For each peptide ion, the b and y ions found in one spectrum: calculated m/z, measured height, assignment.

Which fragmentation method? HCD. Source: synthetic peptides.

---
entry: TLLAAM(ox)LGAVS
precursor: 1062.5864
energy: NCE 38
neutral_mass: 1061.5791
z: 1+
peakList:
  858.475: 1  # b9+
  787.438: 2  # b8+
  730.417: 1  # b7+
  617.333: 9  # b6+
  470.297: 29  # b5+
  446.261: 1  # y5+
  399.260: 36  # b4+
  328.223: 70  # b3+
  276.155: 1  # y3+
  215.139: 100  # b2+
  205.118: 4  # y2+

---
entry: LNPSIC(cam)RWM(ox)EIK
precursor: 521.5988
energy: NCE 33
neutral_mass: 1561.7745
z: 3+
peakList:
  1238.602: 1  # y9+
  1151.570: 1  # y8+
  1038.486: 2  # y7+
  878.455: 1  # y6+
  725.352: 8  # y11++
  722.354: 1  # y5+
  685.334: 1  # b6+
  668.331: 100  # y10++
  619.805: 18  # y9++
  576.289: 7  # y8++
  536.275: 1  # y4+
  519.747: 6  # y7++
  439.731: 2  # y6++
  412.219: 1  # b4+
  389.239: 1  # y3+
  260.197: 15  # y2+
  228.134: 27  # b2+
  147.113: 12  # y1+

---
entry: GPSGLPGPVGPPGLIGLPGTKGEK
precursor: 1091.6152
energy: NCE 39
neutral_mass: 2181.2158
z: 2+
peakList:
  1771.011: 2  # y19+
  1420.816: 9  # y15+
  1363.794: 9  # y14+
  1266.742: 10  # y13+
  1183.647: 1  # b14+
  1169.689: 4  # y12+
  1112.667: 2  # y11+
  999.583: 7  # y10+
  942.551: 6  # y20++
  886.499: 24  # y9+
  886.009: 3  # y19++
  829.478: 7  # y8+
  819.436: 1  # b10+
  808.972: 1  # y17++
  762.414: 1  # b9+
  716.394: 100  # y7+
  682.401: 8  # y14++
  633.874: 1  # y13++
  619.341: 9  # y6+
  566.293: 2  # b7+
  562.320: 11  # y5+
  509.272: 2  # b6+
  461.272: 12  # y4+
  412.219: 6  # b5+
  333.177: 18  # y3+
  299.135: 14  # b4+
  276.155: 2  # y2+
  242.114: 11  # b3+
  155.081: 44  # b2+
  147.113: 6  # y1+

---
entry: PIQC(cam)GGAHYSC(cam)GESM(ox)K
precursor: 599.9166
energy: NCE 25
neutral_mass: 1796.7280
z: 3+
peakList:
  977.370: 15  # y8+
  850.845: 32  # y15++
  821.372: 5  # b8+
  814.307: 12  # y7+
  794.303: 100  # y14++
  730.274: 36  # y13++
  709.285: 7  # b13++
  684.313: 6  # b7+
  650.258: 17  # y12++
  567.244: 5  # y5+
  557.718: 5  # y9++
  499.233: 6  # b4+
  492.721: 15  # b9++
  411.190: 35  # b8++
  381.180: 4  # y3+
  339.203: 16  # b3+
  211.144: 37  # b2+

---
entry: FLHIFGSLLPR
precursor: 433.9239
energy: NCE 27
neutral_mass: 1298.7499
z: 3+
peakList:
  915.509: 10  # b8+
  902.546: 2  # y8+
  802.425: 22  # b7+
  789.462: 4  # y7+
  715.393: 9  # b6+
  658.371: 6  # b5+
  642.393: 17  # y6+
  585.372: 8  # y5+
  576.848: 2  # y10++
  520.306: 3  # y9++
  511.303: 17  # b4+
  498.340: 24  # y4+
  401.716: 2  # b7++
  398.219: 24  # b3+
  385.256: 64  # y3+
  293.190: 1  # y5++
  272.172: 100  # y2+
  261.160: 2  # b2+
  256.155: 1  # b4++
  249.674: 2  # y4++
  193.132: 5  # y3++
  175.119: 16  # y1+
  136.589: 4  # y2++

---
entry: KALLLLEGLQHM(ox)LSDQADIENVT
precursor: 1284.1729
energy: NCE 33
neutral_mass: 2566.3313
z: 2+
peakList:
  1476.861: 6  # b13+
  1363.777: 9  # b12+
  1224.644: 14  # b22++
  1216.741: 15  # b11+
  1118.088: 23  # b20++
  1079.682: 17  # b10+
  1053.567: 29  # b19++
  997.025: 100  # b18++
  951.624: 23  # b9+
  939.511: 23  # b17++
  903.993: 28  # b16++
  839.963: 23  # b15++
  838.540: 18  # b8+
  781.518: 44  # b7+
  738.934: 10  # b13++
  682.392: 14  # b12++
  652.476: 33  # b6+
  539.392: 58  # b5+
  426.307: 51  # b4+
  313.223: 26  # b3+
  219.134: 5  # y2+
  200.139: 8  # b2+
  110.071: 3  # immonium H

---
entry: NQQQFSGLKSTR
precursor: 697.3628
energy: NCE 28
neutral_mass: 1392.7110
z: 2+
peakList:
  1219.607: 2  # b11+
  1151.617: 75  # y10+
  1118.559: 3  # b10+
  1031.527: 4  # b9+
  1023.558: 84  # y9+
  903.432: 7  # b8+
  895.500: 100  # y8+
  790.348: 2  # b7+
  748.431: 73  # y7+
  733.326: 4  # b6+
  661.399: 37  # y6+
  646.294: 20  # b5+
  640.341: 31  # y11++
  604.378: 6  # y5+
  576.312: 50  # y10++
  512.283: 5  # y9++
  499.226: 30  # b4+
  491.294: 28  # y4+
  371.167: 41  # b3+
  363.199: 49  # y3+
  276.167: 10  # y2+
  243.109: 74  # b2+
  175.119: 13  # y1+

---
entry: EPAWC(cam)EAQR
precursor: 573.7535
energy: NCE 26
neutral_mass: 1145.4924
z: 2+
peakList:
  920.404: 16  # y7+
  849.367: 17  # y6+
  663.288: 100  # y5+
  509.232: 9  # y8++
  503.257: 36  # y4+
  484.219: 3  # b4+
  460.706: 8  # y7++
  425.187: 21  # y6++
  374.215: 18  # y3+
  332.148: 4  # y5++
  303.178: 9  # y2+
  298.140: 1  # b3+
  252.132: 5  # y4++
  227.103: 1  # b2+
  175.119: 7  # y1+

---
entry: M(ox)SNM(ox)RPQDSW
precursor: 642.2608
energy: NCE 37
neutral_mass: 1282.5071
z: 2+
peakList:
  1136.479: 13  # y9+
  1079.424: 5  # b9+
  1049.447: 19  # y8+
  992.392: 17  # b8+
  935.404: 17  # y7+
  877.365: 6  # b7+
  788.369: 34  # y6+
  652.254: 16  # b5+
  632.267: 26  # y5+
  540.216: 2  # b9++
  535.215: 4  # y4+
  496.700: 9  # b8++
  496.153: 3  # b4+
  439.186: 2  # b7++
  349.118: 11  # b3+
  326.631: 3  # b5++
  292.129: 55  # y2+
  235.075: 36  # b2+
  205.097: 100  # y1+

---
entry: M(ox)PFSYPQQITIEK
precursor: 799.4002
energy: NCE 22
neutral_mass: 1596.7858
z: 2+
peakList:
  1451.688: 4  # b12+
  1450.758: 5  # y12+
  1353.705: 17  # y11+
  1322.645: 5  # b11+
  1209.561: 4  # b10+
  1206.636: 37  # y10+
  1119.604: 27  # y9+
  1108.513: 9  # b9+
  995.429: 3  # b8+
  956.541: 100  # y8+
  867.371: 1  # b7+
  859.488: 3  # y7+
  731.430: 4  # y6+
  725.882: 13  # y12++
  677.356: 24  # y11++
  642.259: 27  # b5+
  603.371: 5  # y5+
  560.306: 10  # y9++
  490.287: 18  # y4+
  479.196: 15  # b4+
  478.774: 22  # y8++
  392.164: 22  # b3+
  389.239: 6  # y3+
  276.155: 14  # y2+
  245.095: 21  # b2+
  147.113: 5  # y1+

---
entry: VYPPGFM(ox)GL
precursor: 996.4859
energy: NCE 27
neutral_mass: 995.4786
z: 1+
peakList:
  897.417: 1  # y8+
  865.391: 1  # b8+
  808.370: 1  # b7+
  734.354: 100  # y7+
  661.334: 2  # b6+
  637.301: 4  # y6+
  540.249: 1  # y5+
  514.266: 1  # b5+
  483.227: 1  # y4+
  457.245: 1  # b4+
  360.192: 1  # b3+
  336.159: 1  # y3+
  263.139: 1  # b2+

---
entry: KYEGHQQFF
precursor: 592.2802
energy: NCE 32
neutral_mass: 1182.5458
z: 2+
peakList:
  1055.458: 22  # y8+
  892.395: 14  # y7+
  871.406: 40  # b7+
  763.352: 9  # y6+
  743.347: 58  # b6+
  615.289: 70  # b5+
  509.741: 31  # b8++
  478.230: 7  # b4+
  436.206: 100  # b7++
  421.208: 13  # b3+
  372.177: 47  # b6++
  313.155: 43  # y2+
  308.148: 8  # b5++
  292.166: 7  # b2+
  166.086: 59  # y1+

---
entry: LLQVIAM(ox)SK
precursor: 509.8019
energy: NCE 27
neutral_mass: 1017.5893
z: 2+
peakList:
  905.512: 10  # y8+
  792.428: 99  # y7+
  785.459: 1  # b7+
  664.370: 100  # y6+
  638.424: 1  # b6+
  567.386: 4  # b5+
  565.301: 92  # y5+
  454.302: 22  # b4+
  453.260: 16  # y8++
  452.217: 77  # y4+
  396.718: 47  # y7++
  381.180: 21  # y3+
  355.234: 75  # b3+
  332.689: 1  # y6++
  283.154: 21  # y5++
  234.145: 12  # y2+
  227.175: 91  # b2+
  147.113: 2  # y1+

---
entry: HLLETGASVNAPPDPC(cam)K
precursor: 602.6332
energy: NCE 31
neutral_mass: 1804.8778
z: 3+
peakList:
  1093.564: 7  # b11+
  1022.527: 7  # b10+
  908.484: 7  # b9+
  898.409: 20  # y8+
  809.415: 31  # b8+
  784.366: 14  # y7+
  722.383: 22  # b7+
  713.329: 100  # y6+
  651.346: 11  # b6+
  616.276: 24  # y5+
  594.325: 7  # b5+
  547.285: 11  # b11++
  493.277: 10  # b4+
  405.211: 3  # b8++
  404.196: 45  # y3+
  357.168: 42  # y6++
  326.177: 2  # b6++
  307.143: 3  # y2+
  297.666: 2  # b5++
  251.150: 18  # b2+
  147.113: 9  # y1+